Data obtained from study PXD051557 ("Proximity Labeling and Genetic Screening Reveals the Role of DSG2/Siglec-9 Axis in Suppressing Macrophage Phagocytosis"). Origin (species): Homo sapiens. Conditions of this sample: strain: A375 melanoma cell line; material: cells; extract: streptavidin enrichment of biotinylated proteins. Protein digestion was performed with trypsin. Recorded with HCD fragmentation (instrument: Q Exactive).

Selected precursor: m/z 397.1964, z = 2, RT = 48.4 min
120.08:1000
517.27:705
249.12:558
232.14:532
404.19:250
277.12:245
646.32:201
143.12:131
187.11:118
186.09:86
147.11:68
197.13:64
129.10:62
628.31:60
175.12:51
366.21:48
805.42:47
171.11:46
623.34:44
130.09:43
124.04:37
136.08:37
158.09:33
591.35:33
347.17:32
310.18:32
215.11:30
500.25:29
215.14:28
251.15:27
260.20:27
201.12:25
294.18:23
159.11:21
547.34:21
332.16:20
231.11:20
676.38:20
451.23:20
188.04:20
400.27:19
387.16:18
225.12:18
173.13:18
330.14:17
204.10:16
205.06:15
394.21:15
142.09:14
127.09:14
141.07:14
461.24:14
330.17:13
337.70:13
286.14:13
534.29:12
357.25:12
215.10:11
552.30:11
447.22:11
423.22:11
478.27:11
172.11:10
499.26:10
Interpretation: FELGDGR
Assignment confidence: 99%
Modified residues: none; Calculated monoisotopic mass: 792.3766 Da; Mass error: +2.1 ppm; Share of listed intensity explained: 76%; Bonds covered: 6 of 6; Stretches of unproven order: none
Identified fragments:
immonium F	120.08
y5	517.27
a2	249.12
y2	232.14
y4	404.19
b2	277.12
y6	646.32
internal-LG-CO	143.12
y6-H2O	628.31
y1	175.12
internal-LG	171.11
y1-NH3	158.09
y3	347.17
y2-NH3	215.11
y5-NH3	500.25
y4-NH3	387.16
y3-NH3	330.14
internal-LGD	286.14
y5-H2O	499.26